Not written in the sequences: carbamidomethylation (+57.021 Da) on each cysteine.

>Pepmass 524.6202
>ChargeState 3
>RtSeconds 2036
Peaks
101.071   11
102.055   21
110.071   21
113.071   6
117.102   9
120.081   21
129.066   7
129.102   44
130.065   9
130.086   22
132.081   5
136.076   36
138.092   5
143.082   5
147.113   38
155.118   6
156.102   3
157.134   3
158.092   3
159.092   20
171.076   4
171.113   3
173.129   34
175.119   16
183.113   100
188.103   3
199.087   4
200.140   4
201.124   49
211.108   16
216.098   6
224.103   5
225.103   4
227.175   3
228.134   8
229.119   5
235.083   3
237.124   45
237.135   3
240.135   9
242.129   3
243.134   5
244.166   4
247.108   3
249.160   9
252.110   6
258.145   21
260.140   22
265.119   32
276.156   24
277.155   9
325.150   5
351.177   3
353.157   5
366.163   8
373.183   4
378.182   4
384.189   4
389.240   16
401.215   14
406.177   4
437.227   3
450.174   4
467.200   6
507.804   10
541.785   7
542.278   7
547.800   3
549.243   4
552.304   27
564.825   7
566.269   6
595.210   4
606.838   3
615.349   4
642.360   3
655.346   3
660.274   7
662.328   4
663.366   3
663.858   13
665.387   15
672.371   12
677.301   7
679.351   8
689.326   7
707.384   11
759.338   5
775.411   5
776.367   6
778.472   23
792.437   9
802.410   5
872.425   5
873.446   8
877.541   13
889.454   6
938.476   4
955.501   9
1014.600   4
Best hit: EVNTNHVLIYIEK (prob. 0.99)
Molecular formula: C71H114N18O22 | Precursor error: +2.1 ppm | Bonds covered: 11 of 12 | Source protein: Pregnancy zone protein (Pzp, Q61838) | Termini: one end was not made by the enzyme
Peak assignments: y1 (147.113), y2 (276.156), y3 (389.240), y4 (552.304), y5 (665.387), y6 (778.472), y7 (877.541), y8 (1014.600), y8^2+ (507.804), y9^2+ (564.825), y10^2+ (615.349), y11^2+ (672.371), b2 (229.119), y1-H2O (129.102), y1-NH3 (130.086), y2-H2O (258.145), y10-NH3^2+ (606.838), y11-H2O^2+ (663.366), y11-NH3^2+ (663.858), b2-H2O (211.108), b3-H2O (325.150), b6-H2O (677.301), b7-H2O (776.367), b8-H2O (889.454), a1 (102.055), a2 (201.124), NHV internal (351.177), TNH internal (353.157), NTNH internal (467.200), imm H (110.071), imm Y (136.076)

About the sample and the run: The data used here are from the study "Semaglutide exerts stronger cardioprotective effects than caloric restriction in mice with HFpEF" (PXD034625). Origin (species): Mus musculus. The sample: material: blood plasma. Protein digestion was performed with trypsin. Peptide fragmentation: HCD.